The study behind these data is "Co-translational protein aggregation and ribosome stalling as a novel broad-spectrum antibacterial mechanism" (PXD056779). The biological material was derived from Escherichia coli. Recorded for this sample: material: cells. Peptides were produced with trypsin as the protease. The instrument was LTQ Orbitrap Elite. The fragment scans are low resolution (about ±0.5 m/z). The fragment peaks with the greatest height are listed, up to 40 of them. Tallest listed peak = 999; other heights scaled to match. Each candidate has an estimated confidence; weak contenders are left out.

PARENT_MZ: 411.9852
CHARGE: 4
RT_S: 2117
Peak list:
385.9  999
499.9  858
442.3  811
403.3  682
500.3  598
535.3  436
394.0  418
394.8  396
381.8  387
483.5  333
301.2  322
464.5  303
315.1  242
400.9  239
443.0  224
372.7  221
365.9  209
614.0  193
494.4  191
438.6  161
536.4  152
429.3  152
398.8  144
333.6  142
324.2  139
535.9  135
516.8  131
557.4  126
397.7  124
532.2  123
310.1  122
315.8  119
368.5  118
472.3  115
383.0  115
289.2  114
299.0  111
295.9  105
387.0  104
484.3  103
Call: FKAGATADLGVSVRPR (0.90)
Mods: none | Elemental formula: C72H121N23O21 | Monoisotopic mass: 1643.9107 Da | Precursor mass error: +0.6 ppm | Share of listed intensity explained: 25% | Bonds covered: 3 of 15 | Taxon: Escherichia coli | Observed mass: 1643.912 Da
Fragment assignments:
324.2  b7++
381.8  b8++
442.3  y8++
499.9  y9++
535.3  y10++